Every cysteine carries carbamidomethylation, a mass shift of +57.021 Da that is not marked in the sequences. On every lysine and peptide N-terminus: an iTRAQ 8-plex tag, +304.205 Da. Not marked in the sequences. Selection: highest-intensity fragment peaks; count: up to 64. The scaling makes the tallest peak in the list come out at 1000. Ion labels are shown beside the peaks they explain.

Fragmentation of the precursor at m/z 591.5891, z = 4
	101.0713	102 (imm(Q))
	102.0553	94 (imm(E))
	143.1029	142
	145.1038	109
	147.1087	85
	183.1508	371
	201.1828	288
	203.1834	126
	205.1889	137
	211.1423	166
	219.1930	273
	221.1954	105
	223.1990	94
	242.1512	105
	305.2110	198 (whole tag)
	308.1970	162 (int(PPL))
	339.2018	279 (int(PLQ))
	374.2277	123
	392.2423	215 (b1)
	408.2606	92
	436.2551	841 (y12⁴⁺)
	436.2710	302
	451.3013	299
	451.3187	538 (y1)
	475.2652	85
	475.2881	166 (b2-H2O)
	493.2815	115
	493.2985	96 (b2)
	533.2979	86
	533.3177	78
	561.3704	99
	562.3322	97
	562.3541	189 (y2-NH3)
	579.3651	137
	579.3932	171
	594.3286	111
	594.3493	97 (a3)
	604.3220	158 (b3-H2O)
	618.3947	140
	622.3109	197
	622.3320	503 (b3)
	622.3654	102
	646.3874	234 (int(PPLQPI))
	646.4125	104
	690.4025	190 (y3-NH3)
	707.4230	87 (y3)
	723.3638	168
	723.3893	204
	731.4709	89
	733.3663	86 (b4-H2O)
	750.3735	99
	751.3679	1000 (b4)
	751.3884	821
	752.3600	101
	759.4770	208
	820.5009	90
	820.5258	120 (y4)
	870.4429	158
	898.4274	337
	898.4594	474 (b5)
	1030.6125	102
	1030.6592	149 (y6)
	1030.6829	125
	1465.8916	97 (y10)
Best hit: STEEFPPLQPILQQK
ID confidence: secure, 99%
Other contenders: none close
Modified residues: only the fixed ones
Calculated mass: 2362.3358 Da
Precursor mass error: -3.6 ppm
Explained intensity: 47%
Protein: Integrin subunit alpha 4 (ITGA4, A0ABI7YWT4)
Residues: 595-609
Species: Felis catus
Precursor neutral mass: 2362.327 Da
Order not shown by the fragments: P6-Q9, P10-I11

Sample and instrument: The sample is from Felis catus. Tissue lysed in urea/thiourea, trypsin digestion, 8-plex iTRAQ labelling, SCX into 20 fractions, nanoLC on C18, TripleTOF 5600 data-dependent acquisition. Sample conditions: time: 7 days post-infection. Digested with trypsin. The instrument used was TripleTOF 5600.